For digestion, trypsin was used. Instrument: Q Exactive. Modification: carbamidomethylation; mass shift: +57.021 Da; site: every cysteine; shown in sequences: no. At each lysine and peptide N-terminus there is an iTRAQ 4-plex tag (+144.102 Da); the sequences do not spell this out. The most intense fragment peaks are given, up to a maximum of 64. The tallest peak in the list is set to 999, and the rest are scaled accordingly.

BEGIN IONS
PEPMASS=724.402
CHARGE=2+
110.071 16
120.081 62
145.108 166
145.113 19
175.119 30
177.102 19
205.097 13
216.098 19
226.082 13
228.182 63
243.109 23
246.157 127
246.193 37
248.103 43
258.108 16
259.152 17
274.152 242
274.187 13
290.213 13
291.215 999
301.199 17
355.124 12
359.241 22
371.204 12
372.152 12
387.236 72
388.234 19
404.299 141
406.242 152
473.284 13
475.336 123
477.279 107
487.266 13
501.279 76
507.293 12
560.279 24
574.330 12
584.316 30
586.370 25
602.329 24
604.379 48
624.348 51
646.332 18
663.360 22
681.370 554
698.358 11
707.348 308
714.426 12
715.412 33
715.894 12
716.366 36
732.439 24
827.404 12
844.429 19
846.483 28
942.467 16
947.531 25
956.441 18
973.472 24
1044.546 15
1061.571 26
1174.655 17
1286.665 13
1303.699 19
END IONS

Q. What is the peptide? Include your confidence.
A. EINTNQEALK, 0.99

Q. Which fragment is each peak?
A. intact tag = 145.108, int(NT) = 216.098, int(NQ) = 243.109, a1 = 246.157, int(QE) = 258.108, b1 = 274.152, y1-NH3 = 274.187, y1 = 291.215, a2 = 359.241, int(NQE) = 372.152, b2 = 387.236, y2 = 404.299, a3 = 473.284, y3 = 475.336, b3 = 501.279, a4 = 574.330, b4-H2O = 584.316, y4-H2O = 586.370, b4 = 602.329, y4 = 604.379, b5-H2O = 698.358, y5-H2O = 714.426, p-NH3²⁺ = 715.894, b5 = 716.366, y5 = 732.439, b6-NH3 = 827.404, b6 = 844.429, y6 = 846.483, y7 = 947.531, b7-NH3 = 956.441, b7 = 973.472, y8-NH3 = 1044.546, y8 = 1061.571, y9 = 1174.655

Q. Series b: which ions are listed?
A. b1, b2, b3, b4, b5, b6 and b7.